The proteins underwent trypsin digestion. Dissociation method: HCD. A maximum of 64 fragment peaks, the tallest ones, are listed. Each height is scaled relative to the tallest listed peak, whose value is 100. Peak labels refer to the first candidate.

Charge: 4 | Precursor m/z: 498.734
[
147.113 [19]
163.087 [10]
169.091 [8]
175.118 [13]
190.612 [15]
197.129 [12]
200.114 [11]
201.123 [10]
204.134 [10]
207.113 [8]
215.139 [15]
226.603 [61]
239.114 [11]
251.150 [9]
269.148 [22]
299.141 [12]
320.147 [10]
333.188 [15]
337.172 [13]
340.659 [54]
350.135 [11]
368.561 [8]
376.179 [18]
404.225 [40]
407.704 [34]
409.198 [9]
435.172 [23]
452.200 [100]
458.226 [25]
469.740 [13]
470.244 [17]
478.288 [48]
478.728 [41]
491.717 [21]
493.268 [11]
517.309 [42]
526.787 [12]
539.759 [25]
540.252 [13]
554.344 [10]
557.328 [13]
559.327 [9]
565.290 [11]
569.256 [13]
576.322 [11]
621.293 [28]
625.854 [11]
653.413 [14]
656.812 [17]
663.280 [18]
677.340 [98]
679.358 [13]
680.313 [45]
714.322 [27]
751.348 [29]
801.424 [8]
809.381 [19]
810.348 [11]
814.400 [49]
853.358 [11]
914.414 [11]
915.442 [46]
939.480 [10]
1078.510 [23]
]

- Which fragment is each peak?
  175.118  y1
333.188  y3
404.225  y4
517.309  y5
677.340  y6
814.400  y7
407.704  y7(2+)
915.442  y8
458.226  y8(2+)
1078.510  y9
539.759  y9(2+)
621.293  y10(2+)
656.812  y11(2+)
714.322  y12(2+)
200.114  b1
337.172  b2
169.091  b2(2+)
452.200  b3
226.603  b3(2+)
565.290  b4
680.313  b5
340.659  b5(2+)
751.348  b6
376.179  b6(2+)
914.414  b7
320.147  b2-NH3
435.172  b3-NH3
663.280  b5-NH3
239.114  internal TH
350.135  internal DAY

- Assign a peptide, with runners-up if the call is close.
  1. [Carbamyl]-RHDIDAYYTHC[Carbamidomethyl]LAASR - 0.99

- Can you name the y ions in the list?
  y1, y3, y4, y5, y6, y7, y8, y9, y10, y11 and y12.

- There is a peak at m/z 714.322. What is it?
  m/z 714.322: y12(2+), the last 12 residues (DAYYTHCLAASR), charge 2+.

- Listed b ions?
  b1, b2, b3, b4, b5, b6 and b7.